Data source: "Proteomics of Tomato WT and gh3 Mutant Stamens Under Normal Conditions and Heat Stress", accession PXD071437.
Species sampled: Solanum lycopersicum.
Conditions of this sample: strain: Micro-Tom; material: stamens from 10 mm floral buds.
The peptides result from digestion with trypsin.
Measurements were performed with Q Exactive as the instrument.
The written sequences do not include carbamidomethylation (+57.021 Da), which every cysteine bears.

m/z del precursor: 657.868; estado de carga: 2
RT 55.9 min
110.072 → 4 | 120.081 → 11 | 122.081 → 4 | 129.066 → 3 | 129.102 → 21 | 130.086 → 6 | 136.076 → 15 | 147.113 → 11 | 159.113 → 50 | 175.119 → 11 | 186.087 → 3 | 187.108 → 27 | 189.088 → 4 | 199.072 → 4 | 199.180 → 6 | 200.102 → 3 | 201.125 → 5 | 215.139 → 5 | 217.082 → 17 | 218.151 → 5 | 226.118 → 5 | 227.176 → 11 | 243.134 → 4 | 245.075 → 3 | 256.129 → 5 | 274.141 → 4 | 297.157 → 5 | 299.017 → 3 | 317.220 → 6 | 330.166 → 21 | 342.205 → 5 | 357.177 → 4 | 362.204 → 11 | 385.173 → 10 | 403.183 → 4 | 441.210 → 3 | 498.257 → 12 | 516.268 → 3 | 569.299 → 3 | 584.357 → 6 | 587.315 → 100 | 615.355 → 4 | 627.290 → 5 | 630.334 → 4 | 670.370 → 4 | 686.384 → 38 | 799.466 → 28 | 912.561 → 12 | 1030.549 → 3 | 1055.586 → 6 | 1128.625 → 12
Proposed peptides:
* SVSELIVPQAGSK	confident
Matched intensity: 78%
Bonds covered: 8 of 12
Taxon: Solanum lycopersicum
Observed mass: 1313.721 Da
Residues whose order the peaks leave open: S1-V2, P8-Q9, A10-S12
What each peak is:
| m/z | ion |
|---|---|
| 129.066 | internal AG |
| 129.102 | y_1-H2O |
| 130.086 | y_1-NH3 |
| 147.113 | y_1 |
| 159.113 | a_2 |
| 187.108 | b_2 |
| 189.088 | internal SE-CO |
| 199.072 | internal SE-H2O |
| 199.180 | internal LI-CO |
| 200.102 | internal QA |
| 215.139 | internal EL-CO |
| 217.082 | internal SE |
| 226.118 | internal PQ |
| 227.176 | internal LI |
| 243.134 | internal EL |
| 256.129 | b_3-H2O |
| 274.141 | b_3 |
| 297.157 | internal PQA |
| 330.166 | internal SEL |
| 362.204 | y_4 |
| 385.173 | b_4-H2O |
| 403.183 | b_4 |
| 441.210 | internal PQAGS |
| 498.257 | b_5-H2O |
| 516.268 | b_5 |
| 569.299 | y_6-H2O |
| 587.315 | y_6 |
| 686.384 | y_7 |
| 799.466 | y_8 |
| 1128.625 | y_11 |